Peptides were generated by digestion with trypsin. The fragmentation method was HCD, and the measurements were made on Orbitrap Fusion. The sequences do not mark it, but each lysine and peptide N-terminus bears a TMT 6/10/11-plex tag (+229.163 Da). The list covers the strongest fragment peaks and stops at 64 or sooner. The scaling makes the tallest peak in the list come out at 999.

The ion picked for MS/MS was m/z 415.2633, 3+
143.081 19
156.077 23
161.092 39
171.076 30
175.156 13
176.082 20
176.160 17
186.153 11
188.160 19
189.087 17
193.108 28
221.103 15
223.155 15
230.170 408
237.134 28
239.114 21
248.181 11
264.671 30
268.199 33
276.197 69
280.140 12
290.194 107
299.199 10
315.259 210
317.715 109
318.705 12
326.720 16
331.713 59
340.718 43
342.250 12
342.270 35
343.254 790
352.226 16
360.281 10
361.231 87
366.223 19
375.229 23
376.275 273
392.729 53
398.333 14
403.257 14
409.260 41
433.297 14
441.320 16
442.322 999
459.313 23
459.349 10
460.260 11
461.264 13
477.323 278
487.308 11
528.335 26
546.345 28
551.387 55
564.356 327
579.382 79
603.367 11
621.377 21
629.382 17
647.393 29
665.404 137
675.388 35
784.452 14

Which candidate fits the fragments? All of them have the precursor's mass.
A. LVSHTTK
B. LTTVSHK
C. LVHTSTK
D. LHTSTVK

Answer: C

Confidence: 99%
Labelled peaks: 376.275 y(1) | 477.323 y(2) | 564.356 y(3) | 665.404 y(4) | 343.254 b(1) | 442.322 b(2) | 579.382 b(3) | 290.194 b(3)^2+ | 340.718 b(4)^2+ | 459.313 y(2)-H2O | 546.345 y(3)-H2O | 647.393 y(4)-H2O | 784.452 y(5)-H2O | 392.729 y(5)-H2O^2+ | 331.713 b(4)-H2O^2+ | 375.229 b(5)-H2O^2+ | 315.259 a(1) | 551.387 a(3) | 409.260 precursor-H2O^3+ | 161.092 internal TS-CO | 171.076 internal TS-H2O | 189.087 internal TS | 221.103 internal HT-H2O | 237.134 internal VH | 239.114 internal HT | 230.170 cleaved tag